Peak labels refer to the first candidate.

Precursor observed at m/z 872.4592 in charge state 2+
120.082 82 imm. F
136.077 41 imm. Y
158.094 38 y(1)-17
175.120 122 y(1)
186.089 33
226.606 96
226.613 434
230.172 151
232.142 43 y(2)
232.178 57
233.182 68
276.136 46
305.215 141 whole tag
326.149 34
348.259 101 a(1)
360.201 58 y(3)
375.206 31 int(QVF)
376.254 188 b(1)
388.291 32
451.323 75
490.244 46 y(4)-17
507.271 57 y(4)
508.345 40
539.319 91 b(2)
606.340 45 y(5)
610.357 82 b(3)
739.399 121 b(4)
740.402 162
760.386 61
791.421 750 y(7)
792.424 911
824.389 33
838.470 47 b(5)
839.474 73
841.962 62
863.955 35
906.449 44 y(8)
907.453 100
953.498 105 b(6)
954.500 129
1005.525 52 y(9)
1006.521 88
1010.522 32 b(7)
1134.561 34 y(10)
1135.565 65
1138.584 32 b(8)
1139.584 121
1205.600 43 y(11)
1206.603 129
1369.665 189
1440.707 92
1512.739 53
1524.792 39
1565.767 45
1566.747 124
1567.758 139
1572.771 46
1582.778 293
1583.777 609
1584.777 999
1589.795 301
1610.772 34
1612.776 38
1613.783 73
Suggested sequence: (+304.21)-AYAEVDGQVFQGR [99%]
Modifications: a TMTpro tag on the N-terminus; Precursor mass error: +7.2 ppm; Intensity explained: 28%; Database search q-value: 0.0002; Source protein: Probable RNA-binding protein 19 (Rbm19, Q8R3C6); Protein's organism: Mus musculus; Stretches of unproven order: none

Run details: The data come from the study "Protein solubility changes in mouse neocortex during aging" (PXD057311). The specimen is from Mus musculus. Sample conditions: run type: fraction series; material: neocortex; fraction: basic pH fraction 54. The sample was digested using trypsin. Setup: Orbitrap Exploris 480, HCD.